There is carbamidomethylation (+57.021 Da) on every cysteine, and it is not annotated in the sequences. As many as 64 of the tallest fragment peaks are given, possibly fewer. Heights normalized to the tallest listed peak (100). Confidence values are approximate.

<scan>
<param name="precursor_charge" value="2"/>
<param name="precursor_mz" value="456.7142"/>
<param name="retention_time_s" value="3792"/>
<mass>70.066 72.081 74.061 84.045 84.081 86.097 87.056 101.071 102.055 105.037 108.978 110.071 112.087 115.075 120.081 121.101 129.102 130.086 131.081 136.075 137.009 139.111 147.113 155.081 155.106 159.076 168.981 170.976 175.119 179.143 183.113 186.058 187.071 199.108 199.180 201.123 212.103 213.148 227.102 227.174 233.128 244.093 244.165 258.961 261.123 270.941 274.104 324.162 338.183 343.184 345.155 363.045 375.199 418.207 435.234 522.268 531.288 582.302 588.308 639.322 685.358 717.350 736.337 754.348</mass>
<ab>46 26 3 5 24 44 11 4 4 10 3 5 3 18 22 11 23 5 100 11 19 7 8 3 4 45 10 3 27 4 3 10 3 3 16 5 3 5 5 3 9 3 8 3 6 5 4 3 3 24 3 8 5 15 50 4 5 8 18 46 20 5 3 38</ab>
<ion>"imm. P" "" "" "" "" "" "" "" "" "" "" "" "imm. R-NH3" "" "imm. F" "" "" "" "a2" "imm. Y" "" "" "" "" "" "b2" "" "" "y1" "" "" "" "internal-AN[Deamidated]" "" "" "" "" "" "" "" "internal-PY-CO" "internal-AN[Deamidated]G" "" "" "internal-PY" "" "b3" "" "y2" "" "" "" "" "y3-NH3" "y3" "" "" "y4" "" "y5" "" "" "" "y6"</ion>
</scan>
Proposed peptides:
- SAN[Deamidated]GFPYR (99%)
Chemical formula: C41H57N11O13 | Theoretical neutral mass: 911.4137 Da | Precursor error: +0.1 ppm | Matched intensity: 51% | Backbone bonds with an ion: 6 of 7 | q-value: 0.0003 | Neutral mass: 911.414 Da

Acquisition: Species listed for the study: Macaca mulatta and Rattus norvegicus. Sample conditions: material: dorsolateral prefrontal cortex; time: 25.3 years of age; age group: aged; extract: heat-stable fraction, total lysate (unenriched). enzyme=trypsin. The instrument in this experiment was Q Exactive.